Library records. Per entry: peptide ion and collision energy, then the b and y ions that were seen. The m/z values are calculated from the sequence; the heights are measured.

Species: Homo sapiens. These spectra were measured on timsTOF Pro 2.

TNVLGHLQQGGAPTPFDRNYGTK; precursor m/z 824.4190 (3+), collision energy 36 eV
315.166 773 b3
485.272 434 b5
648.323 669 y11^2
804.892 721 y15^2
868.921 782 y16^2
945.484 400 b18^2
991.532 521 b9
993.993 599 y18^2
1022.503 365 y19^2
1079.045 556 y20^2
1084.038 999 b20^2
1097.537 356 y9
1128.580 78 y21^2
1176.612 382 b12
1198.585 348 y10

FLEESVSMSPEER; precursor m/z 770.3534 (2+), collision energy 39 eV
261.160 839 b2
390.202 739 b3
519.245 649 b4
530.257 415 y4
606.277 415 b5
617.289 549 y5
705.345 285 b6
748.329 390 y6
792.377 320 b7
835.361 999 y7
934.430 495 y8
1010.450 220 b9
1021.462 659 y9
1150.505 230 y10
1279.547 365 y11

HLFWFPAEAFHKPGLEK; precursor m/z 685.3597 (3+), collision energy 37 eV
251.150 442 b2
276.155 235 y2
389.239 185 y3
398.219 321 b3
404.737 657 y7^2
414.713 485 b6^2
446.261 435 y4
513.790 492 y9^2
514.753 428 b8^2
543.314 549 y5
578.311 757 y10^2
584.298 863 b4
613.830 657 y11^2
662.356 671 y12^2
671.409 442 y6
692.335 471 b11^2
731.366 378 b5
735.891 485 y13^2
808.468 435 y7
828.930 535 y14^2
833.420 235 b14^2
899.456 235 b7
902.464 999 y15^2
954.483 407 b16^2
955.536 307 y8
959.007 514 y16^2
1026.573 407 y9
1028.499 500 b8
1099.536 592 b9
1155.616 264 y10
1226.653 414 y11
1246.604 221 b10
1323.706 464 y12
1511.758 143 b12

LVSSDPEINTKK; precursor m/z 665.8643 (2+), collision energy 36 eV
213.160 487 b2
275.208 631 y2
300.192 312 b3
376.255 350 y3
387.224 225 b4
490.298 300 y4
502.251 549 b5
603.382 718 y5
732.425 412 y6
829.478 999 y7
841.430 337 b8
944.505 381 y8
955.473 450 b9
1031.537 325 y9
1118.569 968 y10
1184.616 206 b11
1217.637 381 y11

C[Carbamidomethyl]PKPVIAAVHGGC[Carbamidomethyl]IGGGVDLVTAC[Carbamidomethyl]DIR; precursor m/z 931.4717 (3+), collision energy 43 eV
258.091 589 b2
288.203 441 y2
368.176 666 y6^2
386.186 410 b3
403.230 658 y3
537.300 859 b10^2
563.261 488 y4
565.811 325 b11^2
582.307 472 b5
594.321 666 b12^2
674.337 999 b13^2
695.391 232 b6
730.879 472 b14^2
735.345 434 y6
759.389 875 b15^2
834.414 790 y7
837.465 294 b8
860.411 449 y17^2
928.941 496 y18^2
936.534 364 b9
947.498 619 y8
980.001 395 b20^2
1013.993 852 y20^2
1029.535 527 b21^2
1062.525 201 y9
1073.592 705 b10
1115.577 441 b23^2
1155.588 248 y23^2
1161.593 70 y10
1204.115 589 y24^2
1218.615 70 y11
1253.106 681 b25^2
1268.162 472 y25^2
1275.636 217 y12
1332.658 70 y13

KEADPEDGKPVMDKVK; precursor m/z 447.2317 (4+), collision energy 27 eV
246.181 381 y2
329.182 181 b3
374.276 351 y3
444.209 452 b4
489.303 326 y4
541.262 181 b5
558.808 999 y10^2
583.788 552 b11^2
620.344 452 y5
670.304 306 b6
719.412 457 y6
785.331 271 b7
816.465 768 y7
970.448 55 b9